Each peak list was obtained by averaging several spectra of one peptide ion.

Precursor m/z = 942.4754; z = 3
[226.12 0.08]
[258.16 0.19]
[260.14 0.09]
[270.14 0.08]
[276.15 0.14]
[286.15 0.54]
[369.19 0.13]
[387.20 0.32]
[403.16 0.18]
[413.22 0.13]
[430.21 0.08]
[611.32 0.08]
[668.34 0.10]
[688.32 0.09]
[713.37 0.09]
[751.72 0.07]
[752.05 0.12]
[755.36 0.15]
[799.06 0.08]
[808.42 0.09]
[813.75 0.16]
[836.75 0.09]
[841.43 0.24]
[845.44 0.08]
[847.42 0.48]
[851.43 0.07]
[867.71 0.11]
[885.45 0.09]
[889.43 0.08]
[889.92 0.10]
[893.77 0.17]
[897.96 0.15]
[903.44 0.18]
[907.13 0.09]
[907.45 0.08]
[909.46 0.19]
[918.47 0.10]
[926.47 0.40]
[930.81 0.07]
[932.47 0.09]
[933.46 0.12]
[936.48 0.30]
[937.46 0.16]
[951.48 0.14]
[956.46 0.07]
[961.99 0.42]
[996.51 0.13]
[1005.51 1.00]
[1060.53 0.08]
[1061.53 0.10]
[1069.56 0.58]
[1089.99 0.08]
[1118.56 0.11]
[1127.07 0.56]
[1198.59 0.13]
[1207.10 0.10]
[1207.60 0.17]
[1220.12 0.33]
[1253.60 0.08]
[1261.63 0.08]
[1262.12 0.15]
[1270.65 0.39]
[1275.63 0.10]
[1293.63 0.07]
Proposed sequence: VWTWDKSAGGAFANINRPVSGPTHEK - secure
Molecular formula: C127H189N37O37
Backbone bonds with an ion: 15 of 25
Residues whose order the peaks leave open: G10-R17, P18-V19, P22-T23, E25-K26
Assigned peaks: a2 (258.16); y2 (276.15); b2 (286.15); b3-H2O (369.19); b3 (387.20); int. TWD (403.16); y3 (413.22); int. WDK (430.21); y5 (611.32); y6 (668.34); b5 (688.32); y7 (755.36); y23(3+) (813.75); y24(3+) (847.42); b7-H2O (885.45); y17-NH3(2+) (889.43); y17(2+) (897.96); b7 (903.44); y25(3+) (909.46); y18(2+) (926.47); y9-H2O (933.46); parent-H2O(3+) (936.48); y9 (951.48); b8-H2O (956.46); y19(2+) (961.99); y20-H2O(2+) (996.51); y20(2+) (1005.51); y21-H2O(2+) (1060.53); y21(2+) (1069.56); y22-NH3(2+) (1118.56); y22(2+) (1127.07); b23-NH3(2+) (1198.59); b23(2+) (1207.10); b23(2+) 13C (1207.60); y23(2+) (1220.12); y24-H2O(2+) (1261.63); y24-NH3(2+) (1262.12); y24(2+) (1270.65); b24(2+) (1275.63)

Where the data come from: The sample is from Escherichia coli. Ions fragmented via HCD.